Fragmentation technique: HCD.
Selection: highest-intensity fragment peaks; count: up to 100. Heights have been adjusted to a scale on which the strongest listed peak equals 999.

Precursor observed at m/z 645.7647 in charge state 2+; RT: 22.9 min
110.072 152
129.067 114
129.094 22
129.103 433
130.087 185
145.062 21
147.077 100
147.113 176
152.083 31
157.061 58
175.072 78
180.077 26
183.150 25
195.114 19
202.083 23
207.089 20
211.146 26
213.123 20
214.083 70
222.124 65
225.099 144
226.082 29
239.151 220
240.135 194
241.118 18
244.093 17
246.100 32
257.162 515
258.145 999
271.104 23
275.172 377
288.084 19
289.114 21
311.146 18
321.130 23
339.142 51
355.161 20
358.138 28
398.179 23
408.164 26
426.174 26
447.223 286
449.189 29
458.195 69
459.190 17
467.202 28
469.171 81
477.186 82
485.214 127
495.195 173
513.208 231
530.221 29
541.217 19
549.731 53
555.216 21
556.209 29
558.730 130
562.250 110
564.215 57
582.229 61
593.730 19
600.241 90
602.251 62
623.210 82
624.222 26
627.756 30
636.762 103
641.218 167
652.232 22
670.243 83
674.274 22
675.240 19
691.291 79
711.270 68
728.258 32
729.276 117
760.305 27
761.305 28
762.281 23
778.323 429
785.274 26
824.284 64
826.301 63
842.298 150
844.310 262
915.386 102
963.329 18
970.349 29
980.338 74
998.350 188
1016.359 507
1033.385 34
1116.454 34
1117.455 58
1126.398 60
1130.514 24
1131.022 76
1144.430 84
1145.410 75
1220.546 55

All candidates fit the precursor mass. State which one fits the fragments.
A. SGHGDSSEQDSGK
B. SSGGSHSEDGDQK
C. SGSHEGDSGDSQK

B, peptide SSGGSHSEDGDQK.

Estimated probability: 99%
Marked peaks: 110.072 -> immonium H, 129.103 -> y1-18, 130.087 -> y1-17, 145.062 -> int SG, 147.077 -> a2, 147.113 -> y1, 157.061 -> b2-18, 175.072 -> b2, 202.083 -> int SGG, 207.089 -> int SH-18, 214.083 -> b3-18, 225.099 -> int SH, 244.093 -> int DQ, 257.162 -> y2-18, 258.145 -> y2-17, 271.104 -> b4-18, 275.172 -> y2, 288.084 -> int DGD, 289.114 -> b4, 339.142 -> int GGSH, 358.138 -> b5-18, 447.223 -> y4, 449.189 -> y8-18^2, 458.195 -> y8^2, 469.171 -> int HSED, 485.214 -> a6, 495.195 -> b6-18, 513.208 -> b6, 530.221 -> y10^2, 549.731 -> y11-18^2, 558.730 -> y11^2, 562.250 -> y5, 582.229 -> b7-18, 593.730 -> y12-17^2, 600.241 -> b7, 602.251 -> y12^2, 636.762 -> prec-18^2, 674.274 -> y6-17, 691.291 -> y6, 711.270 -> b8-18, 729.276 -> b8, 760.305 -> y7-18, 761.305 -> y7-17, 778.323 -> y7, 826.301 -> b9-18, 844.310 -> b9, 915.386 -> y8, 998.350 -> b11-18, 1016.359 -> b11, 1116.454 -> y11, 1126.398 -> b12-18, 1144.430 -> b12